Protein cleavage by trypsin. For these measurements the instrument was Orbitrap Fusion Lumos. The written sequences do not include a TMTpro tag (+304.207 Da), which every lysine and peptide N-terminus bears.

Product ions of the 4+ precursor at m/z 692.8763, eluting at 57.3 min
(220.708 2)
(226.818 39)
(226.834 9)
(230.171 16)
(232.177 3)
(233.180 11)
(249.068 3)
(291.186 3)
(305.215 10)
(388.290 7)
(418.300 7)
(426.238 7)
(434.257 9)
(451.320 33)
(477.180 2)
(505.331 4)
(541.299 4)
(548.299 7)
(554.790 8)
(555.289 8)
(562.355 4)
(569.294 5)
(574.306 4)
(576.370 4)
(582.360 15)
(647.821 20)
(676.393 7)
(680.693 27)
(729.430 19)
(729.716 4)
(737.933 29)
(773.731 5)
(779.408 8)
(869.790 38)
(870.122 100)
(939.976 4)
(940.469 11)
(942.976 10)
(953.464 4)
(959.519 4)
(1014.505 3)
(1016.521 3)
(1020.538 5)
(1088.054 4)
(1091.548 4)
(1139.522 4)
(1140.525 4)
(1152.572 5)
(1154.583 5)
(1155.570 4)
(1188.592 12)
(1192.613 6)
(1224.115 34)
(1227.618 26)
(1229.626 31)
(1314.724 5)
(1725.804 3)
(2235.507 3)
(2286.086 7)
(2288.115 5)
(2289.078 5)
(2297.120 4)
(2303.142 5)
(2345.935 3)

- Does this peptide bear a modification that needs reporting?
  Nope.

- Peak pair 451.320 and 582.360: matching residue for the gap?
  Spacing 131.040 -> methionine (M), residue mass 131.040.

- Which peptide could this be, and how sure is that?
  * ENFRQEGEPTKDFMK | very strong, 99%

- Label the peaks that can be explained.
  451.320 -> y1; 582.360 -> y2; 729.430 -> y3; 737.933 -> y7 2+; 959.519 -> y11 2+; 434.257 -> b1; 548.299 -> b2; 426.238 -> b4 2+; 554.790 -> b6 2+; 647.821 -> b8 2+; 1020.538 -> b12 2+; 680.693 -> b12 3+; 729.716 -> b13 3+; 1091.548 -> b6-NH3; 305.215 -> tag ion; 555.289 -> b6 2+ iso1